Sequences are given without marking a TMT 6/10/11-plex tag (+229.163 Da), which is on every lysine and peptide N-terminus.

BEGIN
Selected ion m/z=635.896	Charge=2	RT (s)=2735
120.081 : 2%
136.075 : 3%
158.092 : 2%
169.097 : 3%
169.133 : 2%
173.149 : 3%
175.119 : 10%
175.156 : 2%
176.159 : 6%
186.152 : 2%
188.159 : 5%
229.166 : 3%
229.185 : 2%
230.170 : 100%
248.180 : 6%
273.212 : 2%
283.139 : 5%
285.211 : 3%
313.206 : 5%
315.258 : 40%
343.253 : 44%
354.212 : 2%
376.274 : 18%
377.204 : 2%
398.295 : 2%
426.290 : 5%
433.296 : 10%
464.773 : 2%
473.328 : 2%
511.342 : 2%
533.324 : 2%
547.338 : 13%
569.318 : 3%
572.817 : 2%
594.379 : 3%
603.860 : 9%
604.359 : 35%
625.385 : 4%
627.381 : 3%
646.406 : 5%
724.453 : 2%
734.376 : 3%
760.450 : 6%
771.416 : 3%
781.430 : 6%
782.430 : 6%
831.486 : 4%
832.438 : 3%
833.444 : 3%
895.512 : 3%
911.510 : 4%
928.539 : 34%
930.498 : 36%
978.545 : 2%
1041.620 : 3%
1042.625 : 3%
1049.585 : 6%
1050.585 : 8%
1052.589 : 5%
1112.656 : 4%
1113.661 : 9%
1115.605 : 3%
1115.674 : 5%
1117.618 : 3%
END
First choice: LPANVNGK (high)
Modified residues: only the fixed ones
Calculated monoisotopic mass: 1269.7811 Da
Bonds covered: 7 of 7
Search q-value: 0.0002
Observed mass: 1269.777 Da
Order taken from the database: none
Matched peaks: 230.170 [tag ion] | 283.139 [int(PAN)] | 315.258 [a1] | 343.253 [b1] | 376.274 [y1] | 433.296 [y2] | 464.773 [y7++] | 511.342 [b3] | 547.338 [y3] | 625.385 [b4] | 627.381 [precursor-NH3++] | 646.406 [y4] | 724.453 [b5] | 760.450 [y5] | 831.486 [y6] | 895.512 [b7] | 911.510 [y7-NH3] | 928.539 [y7]

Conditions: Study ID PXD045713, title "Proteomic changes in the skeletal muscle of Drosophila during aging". This one is from Drosophila melanogaster. Sample details: run type: fraction series; strain: w1118; material: thorax (skeletal muscle), male; mixed conditions: age 1 week and 8 weeks; fraction: 2. The protease used was trypsin. Spectra were recorded on Orbitrap Fusion using HCD fragmentation.